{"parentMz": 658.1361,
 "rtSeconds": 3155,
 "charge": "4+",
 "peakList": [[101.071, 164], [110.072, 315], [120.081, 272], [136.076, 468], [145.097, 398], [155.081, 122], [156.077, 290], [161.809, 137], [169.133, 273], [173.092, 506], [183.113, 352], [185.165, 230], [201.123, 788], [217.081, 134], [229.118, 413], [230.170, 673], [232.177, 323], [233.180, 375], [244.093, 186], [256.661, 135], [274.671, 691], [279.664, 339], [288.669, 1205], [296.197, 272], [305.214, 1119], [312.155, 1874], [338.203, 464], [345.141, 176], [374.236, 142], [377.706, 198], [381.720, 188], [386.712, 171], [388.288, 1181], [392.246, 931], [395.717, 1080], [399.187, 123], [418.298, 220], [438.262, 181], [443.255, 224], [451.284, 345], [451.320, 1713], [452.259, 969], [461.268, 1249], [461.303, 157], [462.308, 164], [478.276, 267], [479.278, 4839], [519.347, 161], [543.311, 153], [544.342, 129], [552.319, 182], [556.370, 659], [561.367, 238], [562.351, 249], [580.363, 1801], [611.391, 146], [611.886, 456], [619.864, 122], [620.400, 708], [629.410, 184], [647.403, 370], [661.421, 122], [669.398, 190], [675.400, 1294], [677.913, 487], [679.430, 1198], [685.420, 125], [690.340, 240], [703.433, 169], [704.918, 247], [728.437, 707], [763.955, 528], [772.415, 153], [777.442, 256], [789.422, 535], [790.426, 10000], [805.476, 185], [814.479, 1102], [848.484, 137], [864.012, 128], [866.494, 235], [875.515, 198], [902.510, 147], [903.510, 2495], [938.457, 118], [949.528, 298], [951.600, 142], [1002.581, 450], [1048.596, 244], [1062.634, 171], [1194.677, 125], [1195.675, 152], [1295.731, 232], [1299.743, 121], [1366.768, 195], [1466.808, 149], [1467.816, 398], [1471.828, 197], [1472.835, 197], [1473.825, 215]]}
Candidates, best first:
  [TMTpro]-SSPVDLVTATDQK[TMTpro]VEK[TMTpro], probability 99%
Elemental formula: C97[13C]21H200N22[15N]6O37
Protein's organism: Homo sapiens
Observed mass: 2628.515 Da
Order not shown by the fragments: P3-V4
Fragment assignments: imm Q = 101.071, internal TA-CO = 145.097, internal TA-H2O = 155.081, internal TA = 173.092, internal VT-H2O = 183.113, internal VT = 201.123, internal TD = 217.081, internal DL = 229.118, internal DQ = 244.093, cleaved tag = 305.214, internal PVD = 312.155, internal TDQ = 345.141, b1 = 392.246, internal SPVD = 399.187, a2 = 451.284, y1 = 451.320, b2-H2O = 461.268, b2 = 479.278, y4++ = 556.370, internal QK[TMTpro] = 561.367, y2-H2O = 562.351, y2 = 580.363, y5-H2O++ = 611.391, y5-NH3++ = 611.886, y5++ = 620.400, a4 = 647.403, y3-H2O = 661.421, y6-NH3++ = 669.398, b4 = 675.400, y6++ = 677.913, y3 = 679.430, y7++ = 728.437, y8++ = 763.955, b5-H2O = 772.415, internal TDQK[TMTpro] = 777.442, b5 = 790.426, y9-H2O++ = 805.476, y9++ = 814.479, y10++ = 864.012, a6 = 875.515, b6 = 903.510, b7 = 1002.581

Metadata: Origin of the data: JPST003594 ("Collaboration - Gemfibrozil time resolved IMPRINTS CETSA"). The sample was prepared from Homo sapiens. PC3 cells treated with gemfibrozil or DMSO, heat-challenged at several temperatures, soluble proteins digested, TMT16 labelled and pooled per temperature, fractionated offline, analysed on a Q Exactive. Experimental condition: strain: PC3; fraction: 12. Proteins were subjected to digestion with trypsin. Run on Q Exactive, fragmented with HCD.